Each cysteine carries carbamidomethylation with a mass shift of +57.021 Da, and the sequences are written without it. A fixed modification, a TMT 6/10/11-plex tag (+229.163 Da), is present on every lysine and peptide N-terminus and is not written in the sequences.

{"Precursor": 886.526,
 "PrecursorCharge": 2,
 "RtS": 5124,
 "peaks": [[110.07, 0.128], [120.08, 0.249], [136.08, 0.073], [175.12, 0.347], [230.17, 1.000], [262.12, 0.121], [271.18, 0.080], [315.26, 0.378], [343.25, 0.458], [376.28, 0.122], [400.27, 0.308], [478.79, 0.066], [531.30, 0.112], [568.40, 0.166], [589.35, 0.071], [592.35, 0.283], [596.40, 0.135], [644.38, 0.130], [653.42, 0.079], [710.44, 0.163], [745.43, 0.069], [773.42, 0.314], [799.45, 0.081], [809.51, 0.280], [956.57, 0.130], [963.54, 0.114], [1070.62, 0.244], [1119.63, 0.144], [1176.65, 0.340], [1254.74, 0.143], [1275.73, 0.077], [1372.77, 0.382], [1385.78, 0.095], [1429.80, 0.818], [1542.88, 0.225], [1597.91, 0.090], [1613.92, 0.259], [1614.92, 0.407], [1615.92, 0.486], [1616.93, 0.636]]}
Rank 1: LGPVGGVFNLAMVLR
Confidence: near certain
Also possible: none found
Calculated mass: 1771.0381 Da | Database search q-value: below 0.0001 | Species: Mus musculus | Residues the ladder does not order: V13-L14
Fragment assignments: imm F 120.08 | y1 175.12 | intact tag 230.17 | int(FN) 262.12 | y2-NH3 271.18 | a1 315.26 | b1 343.25 | b2 400.27 | a4 568.40 | y5 589.35 | b4 596.40 | b5 653.42 | b6 710.44 | y7-NH3 799.45 | b7 809.51 | b8 956.57 | y8 963.54 | b9 1070.62 | y10 1119.63 | y11 1176.65 | b11 1254.74 | y12 1275.73 | y13 1372.77 | b12 1385.78 | y14 1429.80

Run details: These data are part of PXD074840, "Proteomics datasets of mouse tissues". Sample from Mus musculus. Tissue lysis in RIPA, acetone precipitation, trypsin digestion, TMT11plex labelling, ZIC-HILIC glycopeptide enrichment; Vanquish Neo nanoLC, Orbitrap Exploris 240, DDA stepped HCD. Sample conditions: strain: C57BL/6N; sex: male and female mixed in TMT set. Proteolytic enzyme: trypsin. Spectra were recorded on Orbitrap Exploris 240 using HCD fragmentation.